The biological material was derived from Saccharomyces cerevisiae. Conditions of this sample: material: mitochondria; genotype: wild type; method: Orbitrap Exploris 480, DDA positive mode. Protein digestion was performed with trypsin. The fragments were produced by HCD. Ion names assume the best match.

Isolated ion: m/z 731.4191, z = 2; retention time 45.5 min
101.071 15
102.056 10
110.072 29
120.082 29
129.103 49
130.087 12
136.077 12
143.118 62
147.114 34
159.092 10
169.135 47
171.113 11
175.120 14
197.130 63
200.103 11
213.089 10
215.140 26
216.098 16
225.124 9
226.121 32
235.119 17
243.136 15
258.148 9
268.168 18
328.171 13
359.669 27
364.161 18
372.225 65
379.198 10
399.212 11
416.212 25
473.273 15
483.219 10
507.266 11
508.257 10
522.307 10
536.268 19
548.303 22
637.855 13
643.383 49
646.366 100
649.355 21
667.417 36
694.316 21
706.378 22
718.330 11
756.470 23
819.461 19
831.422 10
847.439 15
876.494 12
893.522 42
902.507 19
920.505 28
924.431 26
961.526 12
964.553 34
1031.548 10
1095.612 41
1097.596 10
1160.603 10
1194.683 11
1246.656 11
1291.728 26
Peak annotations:
| m/z | ion |
|---|---|
| 101.071 | Imm-Q |
| 110.072 | Imm-H |
| 129.103 | y1-H2O |
| 130.087 | y1-NH3 |
| 143.118 | a2 |
| 147.114 | y1 |
| 169.135 | int(PV-CO) |
| 171.113 | b2 |
| 197.130 | int(PV) |
| 215.140 | int(LT) |
| 226.121 | int(PQ) |
| 258.148 | y2-NH3 |
| 268.168 | b3 |
| 328.171 | int(PVM) |
| 372.225 | y3 |
| 399.212 | int(PVMA) |
| 473.273 | y4 |
| 536.268 | int(PVMAH) |
| 548.303 | y10++ |
| 637.855 | y12-NH3++ |
| 643.383 | y6 |
| 646.366 | y12++ |
| 649.355 | b13-H2O++ |
| 706.378 | b7 |
| 756.470 | y7 |
| 819.461 | b8 |
| 876.494 | y8-NH3 |
| 893.522 | y8 |
| 964.553 | y9 |
| 1095.612 | y10 |
| 1194.683 | y11 |
| 1291.728 | y12 |
Match: GIPVMAHIGLTPQK
Reliability: high
PTMs: none | Theoretical neutral mass: 1460.8174 Da | Share of listed intensity explained: 66% | Cleavages seen: 10 of 13 | Source protein: 3-methyl-2-oxobutanoate hydroxymethyltransferase (ECM31, P38122) | Protein's organism: Saccharomyces cerevisiae